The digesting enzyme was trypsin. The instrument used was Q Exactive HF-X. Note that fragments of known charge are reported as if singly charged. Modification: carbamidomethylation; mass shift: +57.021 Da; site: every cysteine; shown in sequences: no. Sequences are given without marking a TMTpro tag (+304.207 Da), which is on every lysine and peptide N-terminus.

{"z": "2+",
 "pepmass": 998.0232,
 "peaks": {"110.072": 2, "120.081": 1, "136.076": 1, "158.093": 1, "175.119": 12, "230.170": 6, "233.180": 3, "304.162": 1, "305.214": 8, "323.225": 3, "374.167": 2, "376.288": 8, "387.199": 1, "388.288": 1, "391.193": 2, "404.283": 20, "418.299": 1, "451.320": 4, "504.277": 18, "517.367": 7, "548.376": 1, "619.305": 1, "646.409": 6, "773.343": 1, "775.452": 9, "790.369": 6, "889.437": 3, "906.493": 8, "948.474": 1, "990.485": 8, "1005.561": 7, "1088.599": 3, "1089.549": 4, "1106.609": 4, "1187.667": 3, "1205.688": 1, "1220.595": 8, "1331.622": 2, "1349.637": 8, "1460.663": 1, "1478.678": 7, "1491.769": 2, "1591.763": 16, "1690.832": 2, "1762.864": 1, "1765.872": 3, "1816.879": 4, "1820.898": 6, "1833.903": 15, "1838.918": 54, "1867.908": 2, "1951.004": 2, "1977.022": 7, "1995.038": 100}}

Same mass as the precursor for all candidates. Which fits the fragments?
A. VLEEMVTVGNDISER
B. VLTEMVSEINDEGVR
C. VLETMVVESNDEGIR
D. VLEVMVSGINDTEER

Candidate A.

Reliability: confident
Fragment matches: y1 (175.119), y2 (304.162), y3 (391.193), y4 (504.277), y5 (619.305), y7 (790.369), y8 (889.437), y9 (990.485), y10 (1089.549), y11 (1220.595), y12 (1349.637), y13 (1478.678), y14 (1591.763), b1 (404.283), b2 (517.367), b3 (646.409), b4 (775.452), b5 (906.493), b6 (1005.561), b7 (1106.609), b11 (1491.769), y1-NH3 (158.093), y3-NH3 (374.167), y7-NH3 (773.343), y12-H2O (1331.622), y13-H2O (1460.663), b7-H2O (1088.599), b8-H2O (1187.667), a1 (376.288), prec (1995.038), whole tag (305.214)